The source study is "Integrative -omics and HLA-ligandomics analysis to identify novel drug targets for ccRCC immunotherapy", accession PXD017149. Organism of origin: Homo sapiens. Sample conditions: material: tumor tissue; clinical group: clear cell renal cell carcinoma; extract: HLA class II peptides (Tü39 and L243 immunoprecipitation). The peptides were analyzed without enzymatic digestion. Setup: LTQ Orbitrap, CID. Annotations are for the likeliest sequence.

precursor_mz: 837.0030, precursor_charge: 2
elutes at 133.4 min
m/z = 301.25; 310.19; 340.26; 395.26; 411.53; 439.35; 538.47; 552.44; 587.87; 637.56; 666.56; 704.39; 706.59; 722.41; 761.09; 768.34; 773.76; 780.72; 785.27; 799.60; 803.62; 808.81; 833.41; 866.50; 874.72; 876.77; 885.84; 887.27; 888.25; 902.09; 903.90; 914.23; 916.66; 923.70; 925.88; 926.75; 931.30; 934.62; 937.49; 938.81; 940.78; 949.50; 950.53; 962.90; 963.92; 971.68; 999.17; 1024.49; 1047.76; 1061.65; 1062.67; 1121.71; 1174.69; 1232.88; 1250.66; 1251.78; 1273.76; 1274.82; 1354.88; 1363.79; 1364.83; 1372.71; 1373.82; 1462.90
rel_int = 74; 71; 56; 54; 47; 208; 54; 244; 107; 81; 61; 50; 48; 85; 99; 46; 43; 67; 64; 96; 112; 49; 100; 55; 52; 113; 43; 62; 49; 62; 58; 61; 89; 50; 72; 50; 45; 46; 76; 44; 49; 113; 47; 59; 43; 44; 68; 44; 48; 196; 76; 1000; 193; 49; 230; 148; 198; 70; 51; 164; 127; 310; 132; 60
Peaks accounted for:
m/z 1121.71: y11
m/z 1250.66: y12 +E
m/z 1363.79: y13 +I
m/z 1462.90: y14 +V
m/z 1174.69: b11
m/z 1273.76: b12 +V
Peptide: IPVIEPSVPELVVKPG
Match confidence: 0.90
Chemical formula: C79H133N17O22
Calculated monoisotopic mass: 1671.9811 Da
Intensity explained: 29%
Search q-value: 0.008
From protein: Macrophage colony-stimulating factor 1 receptor (CSF1R, P07333)
Protein positions: 20-35
Species: Homo sapiens